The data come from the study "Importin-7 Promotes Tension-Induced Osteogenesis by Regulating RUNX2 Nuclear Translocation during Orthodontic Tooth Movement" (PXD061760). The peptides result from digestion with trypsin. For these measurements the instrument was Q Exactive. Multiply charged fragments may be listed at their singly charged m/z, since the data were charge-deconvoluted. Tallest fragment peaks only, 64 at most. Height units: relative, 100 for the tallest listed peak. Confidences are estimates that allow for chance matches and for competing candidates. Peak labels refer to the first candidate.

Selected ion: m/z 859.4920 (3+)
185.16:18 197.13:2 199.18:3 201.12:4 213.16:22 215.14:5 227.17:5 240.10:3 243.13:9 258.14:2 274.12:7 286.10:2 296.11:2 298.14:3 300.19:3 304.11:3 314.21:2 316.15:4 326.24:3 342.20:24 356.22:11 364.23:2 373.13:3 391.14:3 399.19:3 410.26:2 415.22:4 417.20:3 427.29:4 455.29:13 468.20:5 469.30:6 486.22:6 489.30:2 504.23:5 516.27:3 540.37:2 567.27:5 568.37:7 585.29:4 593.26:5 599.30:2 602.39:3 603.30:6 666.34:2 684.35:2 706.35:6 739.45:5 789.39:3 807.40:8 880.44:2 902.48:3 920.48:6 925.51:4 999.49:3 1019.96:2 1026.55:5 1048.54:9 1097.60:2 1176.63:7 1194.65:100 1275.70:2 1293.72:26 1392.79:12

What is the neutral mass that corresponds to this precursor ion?
2575.454 Da, from (m/z − 1.00728) × 3.

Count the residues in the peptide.
It has 24 residues.

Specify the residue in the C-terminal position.
Lysine, i.e. K.

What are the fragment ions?
185.16 is a2, 197.13 is internal VP, 199.18 is internal IL-CO, 201.12 is internal LS, 213.16 is b2, 215.14 is internal LT, 227.17 is internal IL, 243.13 is internal LE, 258.14 is y2-NH3, 286.10 is internal STD-H2O, 298.14 is internal DSL-H2O, 300.19 is internal SLV, 304.11 is internal STD, 314.21 is a3, 316.15 is internal DSL, 342.20 is b3, 356.22 is internal LEI, 391.14 is internal STDS, 415.22 is internal DSLV, 417.20 is internal LSTD, 427.29 is a4, 455.29 is b4, 469.30 is internal LEIL, 489.30 is y4, 540.37 is a5, 568.37 is b5, 593.26 is internal PATGEH, 602.39 is y5, 739.45 is y6, 925.51 is y8, 1026.55 is y9, 1176.63 is y11-H2O, 1194.65 is y11, 1275.70 is y12-H2O, 1293.72 is y12, 1392.79 is y13

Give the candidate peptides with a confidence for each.
VLEILLSTDSLVVPATGEHLTLQK
Certainty: almost certain

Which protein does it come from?
Dystonin (Dst, A0A8I5ZQD4), residues 1839 to 1862.

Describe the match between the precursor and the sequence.
Computed m/z 859.4897, giving +2.7 ppm error.